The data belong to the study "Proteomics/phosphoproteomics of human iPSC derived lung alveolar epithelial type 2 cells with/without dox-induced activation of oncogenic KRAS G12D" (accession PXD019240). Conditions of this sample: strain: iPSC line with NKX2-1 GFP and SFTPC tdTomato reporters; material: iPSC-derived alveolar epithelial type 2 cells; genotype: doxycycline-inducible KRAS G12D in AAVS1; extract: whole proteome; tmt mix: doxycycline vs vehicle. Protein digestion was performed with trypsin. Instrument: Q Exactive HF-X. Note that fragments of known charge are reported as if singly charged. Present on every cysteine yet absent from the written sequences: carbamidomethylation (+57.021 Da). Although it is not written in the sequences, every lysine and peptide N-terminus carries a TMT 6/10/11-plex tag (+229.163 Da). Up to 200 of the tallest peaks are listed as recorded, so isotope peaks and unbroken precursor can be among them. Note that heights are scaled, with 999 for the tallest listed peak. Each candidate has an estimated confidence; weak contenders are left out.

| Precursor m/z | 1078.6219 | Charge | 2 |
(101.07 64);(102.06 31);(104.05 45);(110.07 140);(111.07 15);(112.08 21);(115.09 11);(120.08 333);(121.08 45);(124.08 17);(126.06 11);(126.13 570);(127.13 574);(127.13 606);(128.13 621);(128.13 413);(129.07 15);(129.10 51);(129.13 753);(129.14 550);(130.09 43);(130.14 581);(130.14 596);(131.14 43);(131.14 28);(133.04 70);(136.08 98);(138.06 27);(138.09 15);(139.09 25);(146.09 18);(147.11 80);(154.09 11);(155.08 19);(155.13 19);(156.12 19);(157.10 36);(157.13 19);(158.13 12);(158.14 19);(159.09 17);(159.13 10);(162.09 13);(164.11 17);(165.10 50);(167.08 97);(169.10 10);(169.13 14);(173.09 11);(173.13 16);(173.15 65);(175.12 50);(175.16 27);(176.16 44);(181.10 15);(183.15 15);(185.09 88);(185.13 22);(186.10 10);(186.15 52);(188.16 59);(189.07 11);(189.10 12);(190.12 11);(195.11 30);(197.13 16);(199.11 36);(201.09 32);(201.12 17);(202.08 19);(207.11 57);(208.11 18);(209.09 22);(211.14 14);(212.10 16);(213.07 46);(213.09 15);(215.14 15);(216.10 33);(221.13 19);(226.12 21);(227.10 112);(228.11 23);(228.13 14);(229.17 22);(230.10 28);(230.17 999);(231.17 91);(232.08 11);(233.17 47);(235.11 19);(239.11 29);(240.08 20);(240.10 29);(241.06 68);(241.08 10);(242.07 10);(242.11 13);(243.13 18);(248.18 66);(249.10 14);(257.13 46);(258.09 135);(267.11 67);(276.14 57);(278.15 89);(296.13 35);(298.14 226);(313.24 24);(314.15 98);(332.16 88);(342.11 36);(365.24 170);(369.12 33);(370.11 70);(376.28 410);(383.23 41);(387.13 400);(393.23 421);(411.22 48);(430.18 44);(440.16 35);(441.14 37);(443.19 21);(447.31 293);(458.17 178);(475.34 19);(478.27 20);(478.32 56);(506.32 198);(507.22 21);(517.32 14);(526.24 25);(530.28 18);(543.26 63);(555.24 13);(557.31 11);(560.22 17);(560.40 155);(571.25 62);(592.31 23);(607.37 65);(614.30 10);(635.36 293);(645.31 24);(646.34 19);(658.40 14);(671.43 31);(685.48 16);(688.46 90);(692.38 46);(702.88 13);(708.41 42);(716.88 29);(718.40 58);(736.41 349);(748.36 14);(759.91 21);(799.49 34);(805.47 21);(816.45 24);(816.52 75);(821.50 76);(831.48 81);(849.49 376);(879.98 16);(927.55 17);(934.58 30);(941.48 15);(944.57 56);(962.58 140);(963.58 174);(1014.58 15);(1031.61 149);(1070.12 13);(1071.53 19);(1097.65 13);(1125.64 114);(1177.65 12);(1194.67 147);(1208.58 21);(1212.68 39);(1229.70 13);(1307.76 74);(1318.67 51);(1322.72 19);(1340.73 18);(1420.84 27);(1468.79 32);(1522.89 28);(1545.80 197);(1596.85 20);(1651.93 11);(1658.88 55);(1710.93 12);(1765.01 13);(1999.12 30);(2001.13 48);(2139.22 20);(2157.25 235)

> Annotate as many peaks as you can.
y1 at 376.28, y2 at 447.31, y3 at 560.40, y4 at 688.46, y5 at 816.52, y6 at 944.57, y7 at 1031.61, y8 at 1194.67, y9 at 1307.76, y10 at 1420.84, b1 at 393.23, b2 at 506.32, b3 at 635.36, b4 at 736.41, b5 at 849.49, b6 at 962.58, b7 at 1125.64, b8 at 1212.68, b9 at 1340.73, b10 at 1468.79, b11 at 1596.85, y4-NH3 at 671.43, y5-NH3 at 799.49, y6-NH3 at 927.55, y7-NH3 at 1014.58, y8-NH3 at 1177.65, b4-H2O at 718.40, b5-H2O at 831.48, b9-H2O at 1322.72, a1 at 365.24, a2 at 478.32, a3 at 607.37, a4 at 708.41, a5 at 821.50, a6 at 934.58, a7 at 1097.65, int. YSQQ at 507.22, Q immonium at 101.07, E immonium at 102.06, Y immonium at 136.08, tag ion at 230.17, reporter at 126.13, reporter at 127.13, reporter at 127.13, reporter at 128.13, reporter at 128.13, reporter at 129.13, reporter at 129.14, reporter at 130.14, reporter at 130.14, reporter at 131.14, reporter at 131.14, tag ion isotope at 231.17

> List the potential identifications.
1) YLETLLYSQQQLAK - very strong

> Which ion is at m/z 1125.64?
At m/z 1125.64 the ion is b7, which denotes the first 7 residues (YLETLLY), charge 1+.

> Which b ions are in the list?
b1, b2, b3, b4, b5, b6, b7, b8, b9, b10 and b11.